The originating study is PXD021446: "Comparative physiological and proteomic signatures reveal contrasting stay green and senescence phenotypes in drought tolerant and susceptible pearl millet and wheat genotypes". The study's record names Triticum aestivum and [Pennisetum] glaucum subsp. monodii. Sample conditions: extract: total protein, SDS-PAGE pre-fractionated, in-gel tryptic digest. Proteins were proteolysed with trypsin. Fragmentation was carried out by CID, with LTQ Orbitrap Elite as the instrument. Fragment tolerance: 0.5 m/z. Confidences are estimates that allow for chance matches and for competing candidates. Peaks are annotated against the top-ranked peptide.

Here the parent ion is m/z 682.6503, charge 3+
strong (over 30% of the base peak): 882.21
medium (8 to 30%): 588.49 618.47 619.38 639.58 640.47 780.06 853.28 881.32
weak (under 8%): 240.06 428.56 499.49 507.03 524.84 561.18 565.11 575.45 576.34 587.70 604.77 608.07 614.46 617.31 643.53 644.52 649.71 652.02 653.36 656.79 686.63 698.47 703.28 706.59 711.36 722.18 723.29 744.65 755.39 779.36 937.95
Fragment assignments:
640.47  y5
755.39  y6 +D
507.03  y8++ +EK
779.36  y13++
853.28  y14++ +F
881.32  y15++ +G
937.95  y16++ +I
Best match: K[Carbamyl]IGFDLDSDEKDTSYNR
Estimated probability: 0.80
Also possible: [Carbamyl]-KIGFDLDSDEKDTSYNR - 0.10